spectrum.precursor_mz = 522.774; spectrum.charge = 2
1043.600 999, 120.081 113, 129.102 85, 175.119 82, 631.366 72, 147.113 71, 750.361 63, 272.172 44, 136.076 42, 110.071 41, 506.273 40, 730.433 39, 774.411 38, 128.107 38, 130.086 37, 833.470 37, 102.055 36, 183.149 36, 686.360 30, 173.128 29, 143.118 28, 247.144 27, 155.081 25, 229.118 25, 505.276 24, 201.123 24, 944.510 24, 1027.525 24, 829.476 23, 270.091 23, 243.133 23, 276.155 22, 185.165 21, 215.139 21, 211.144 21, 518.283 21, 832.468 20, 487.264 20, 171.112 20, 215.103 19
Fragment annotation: 147.113 -> y1 | 276.155 -> y2 | 518.283 -> y4 | 631.366 -> y5 | 730.433 -> y6 | 155.081 -> b1 | 129.102 -> y1-H2O | 130.086 -> y1-NH3 | 102.055 -> Imm-E
Best match: [+26.0157]-QC[+57.0215]VLELEK
Conf.: 40%
Neutral mass: 1043.533 Da

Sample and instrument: The sample was obtained from Nicotiana benthamiana. Sample details: material: leaf nuclear fractions and isolated Cajal bodies; extract: fluorescence-activated sorted nuclei and particles, crosslink reversed; method: label-free, Orbitrap Exploris 480, top20 HCD; pooled peak list. Digestion of the proteins employed trypsin. Where isotope peaks gave a fragment's charge, it was converted to its singly charged m/z.